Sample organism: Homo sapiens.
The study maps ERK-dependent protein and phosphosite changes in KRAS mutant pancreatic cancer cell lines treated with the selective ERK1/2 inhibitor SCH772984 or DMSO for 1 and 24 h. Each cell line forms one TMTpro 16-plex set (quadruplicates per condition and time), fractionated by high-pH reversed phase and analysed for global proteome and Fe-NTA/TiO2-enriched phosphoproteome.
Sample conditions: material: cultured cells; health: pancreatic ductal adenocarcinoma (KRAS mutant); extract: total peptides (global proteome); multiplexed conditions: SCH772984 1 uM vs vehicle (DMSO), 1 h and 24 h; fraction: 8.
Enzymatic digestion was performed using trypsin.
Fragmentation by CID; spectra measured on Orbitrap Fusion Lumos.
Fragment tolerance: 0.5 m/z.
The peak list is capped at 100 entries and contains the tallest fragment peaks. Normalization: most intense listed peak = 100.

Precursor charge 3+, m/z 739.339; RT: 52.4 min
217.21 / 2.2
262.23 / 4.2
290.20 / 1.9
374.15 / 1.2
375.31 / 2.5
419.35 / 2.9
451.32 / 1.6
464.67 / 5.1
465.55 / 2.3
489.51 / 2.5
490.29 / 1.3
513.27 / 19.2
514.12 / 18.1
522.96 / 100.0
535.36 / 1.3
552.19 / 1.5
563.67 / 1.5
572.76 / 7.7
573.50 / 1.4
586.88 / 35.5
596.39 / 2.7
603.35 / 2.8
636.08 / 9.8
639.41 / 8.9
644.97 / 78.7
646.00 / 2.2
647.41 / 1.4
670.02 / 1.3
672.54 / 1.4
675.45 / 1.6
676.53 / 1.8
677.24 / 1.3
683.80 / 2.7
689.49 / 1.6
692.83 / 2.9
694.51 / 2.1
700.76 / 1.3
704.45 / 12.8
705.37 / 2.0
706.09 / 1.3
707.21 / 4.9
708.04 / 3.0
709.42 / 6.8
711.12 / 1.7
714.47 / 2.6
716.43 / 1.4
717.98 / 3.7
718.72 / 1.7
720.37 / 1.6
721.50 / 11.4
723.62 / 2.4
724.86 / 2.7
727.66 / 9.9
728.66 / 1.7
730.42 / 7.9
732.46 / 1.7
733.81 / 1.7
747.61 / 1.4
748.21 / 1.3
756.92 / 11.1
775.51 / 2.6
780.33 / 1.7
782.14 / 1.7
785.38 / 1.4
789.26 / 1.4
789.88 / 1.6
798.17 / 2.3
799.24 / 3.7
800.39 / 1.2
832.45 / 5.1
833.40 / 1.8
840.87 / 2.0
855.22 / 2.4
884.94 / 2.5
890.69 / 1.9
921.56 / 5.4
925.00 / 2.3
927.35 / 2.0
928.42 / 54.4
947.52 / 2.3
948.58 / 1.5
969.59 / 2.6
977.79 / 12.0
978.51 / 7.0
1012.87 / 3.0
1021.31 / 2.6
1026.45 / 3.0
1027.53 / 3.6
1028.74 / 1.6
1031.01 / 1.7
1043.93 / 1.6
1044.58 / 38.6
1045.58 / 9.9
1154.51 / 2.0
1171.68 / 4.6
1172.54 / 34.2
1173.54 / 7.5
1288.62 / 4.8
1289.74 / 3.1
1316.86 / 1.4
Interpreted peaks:
  262.23 y2
  375.31 y3
  513.27 b6++
  522.96 y10++
  586.88 b7++
  596.39 y11++
  603.35 y5
  636.08 y12-H2O++
  639.41 b3
  644.97 y12++
  683.80 b9-H2O++
  692.83 b9++
  704.45 y6
  705.37 y6 M+1
  709.42 y13++
  721.50 b10++
  756.92 b11++
  775.51 y7
  832.45 y8
  833.40 y8 M+1
  921.56 b14++
  928.42 b5
  947.52 y9
  948.58 y9 M+1
  977.79 b15++
  1027.53 y10-NH3
  1044.58 y10
  1045.58 y10 M+1
  1172.54 b7
  1173.54 b7 M+1
  1288.62 y12
  1289.74 y12 M+1
Rank 1: (tmtpro)-C(cam)SSC(cam)EPFPDGATNNLSR
P(correct): 0.99
Backbone bonds with an ion: 12 of 16; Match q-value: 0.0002; Protein match: B-cell lymphoma/leukemia 10 (BCL10, O95999); Residues: 119-135; Observed mass: 2214.995 Da